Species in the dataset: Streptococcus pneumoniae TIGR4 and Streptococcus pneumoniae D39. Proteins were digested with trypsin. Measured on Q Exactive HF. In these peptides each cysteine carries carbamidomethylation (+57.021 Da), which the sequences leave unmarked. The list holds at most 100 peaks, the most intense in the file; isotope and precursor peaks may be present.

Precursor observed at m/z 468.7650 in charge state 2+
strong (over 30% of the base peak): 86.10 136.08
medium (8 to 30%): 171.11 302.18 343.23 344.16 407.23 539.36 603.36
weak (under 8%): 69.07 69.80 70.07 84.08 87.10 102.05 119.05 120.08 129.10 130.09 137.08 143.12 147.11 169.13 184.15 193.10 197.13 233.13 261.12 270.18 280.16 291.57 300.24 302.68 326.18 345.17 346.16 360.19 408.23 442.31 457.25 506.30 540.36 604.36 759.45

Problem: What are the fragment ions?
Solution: 147.11 [y1 +K], 407.23 [y3 +M(+15.99)L], 603.36 [y5 +PV], 302.18 [y5^2+], 171.11 [b2 +IG], 129.10 [y1-H2O], 130.09 [y1-NH3], 343.23 [y3-CH4SO], 539.36 [y5-CH4SO], 270.18 [y5-CH4SO^2+], 759.45 [y7-CH4SO], 143.12 [a2], 169.13 [int PV-CO], 197.13 [int PV], 233.13 [int YP-CO], 261.12 [int YP], 360.19 [int YPV], 457.25 [int PVM(+15.99)L], 70.07 [imm P], 84.08 [imm K-NH3], 86.10 [imm L/I], 136.08 [imm Y], 87.10 [imm L/I M+1], 137.08 [imm Y M+1], 302.68 [y5^2+ M+1], 408.23 [y3 M+1], 540.36 [y5-CH4SO M+1], 604.36 [y5 M+1]

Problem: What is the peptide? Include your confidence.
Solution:
1. IGYPVM(+15.99)LK	confident